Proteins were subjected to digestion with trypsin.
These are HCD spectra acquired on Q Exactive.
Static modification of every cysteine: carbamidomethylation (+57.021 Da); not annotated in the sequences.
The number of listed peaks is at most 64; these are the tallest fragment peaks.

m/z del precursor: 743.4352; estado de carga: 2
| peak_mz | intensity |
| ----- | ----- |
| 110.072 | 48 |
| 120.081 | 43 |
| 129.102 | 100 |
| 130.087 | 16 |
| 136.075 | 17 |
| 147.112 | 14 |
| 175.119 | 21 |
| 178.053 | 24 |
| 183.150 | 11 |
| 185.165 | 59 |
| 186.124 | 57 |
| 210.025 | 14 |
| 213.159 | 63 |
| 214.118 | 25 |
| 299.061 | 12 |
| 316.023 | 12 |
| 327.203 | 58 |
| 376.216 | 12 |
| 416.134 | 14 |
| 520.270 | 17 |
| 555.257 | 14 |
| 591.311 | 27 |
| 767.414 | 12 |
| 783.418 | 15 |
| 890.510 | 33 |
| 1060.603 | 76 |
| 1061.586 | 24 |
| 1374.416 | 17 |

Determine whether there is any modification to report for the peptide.
The answer is no.

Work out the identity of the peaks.
| m/z | ion |
|---|---|
| 147.112 | y1 +K |
| 376.216 | y4 +GTA |
| 520.270 | y6 +SG |
| 591.311 | y7 +A |
| 890.510 | y10 +SLV |
| 1060.603 | y12 +GL |
| 213.159 | b2 +LV |
| 327.203 | b3 +N |
| 129.102 | y1-H2O |
| 130.087 | y1-NH3 |
| 185.165 | a2 |
| 186.124 | int VN-CO |
| 214.118 | int VN |

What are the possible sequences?
LVNVGLSLVASGGTAK, probability 99%

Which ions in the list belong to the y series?
y1, y4, y6, y7, y10 and y12.

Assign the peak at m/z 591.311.
The peak at m/z 591.311 is y7: the last 7 residues (ASGGTAK), charge 1+.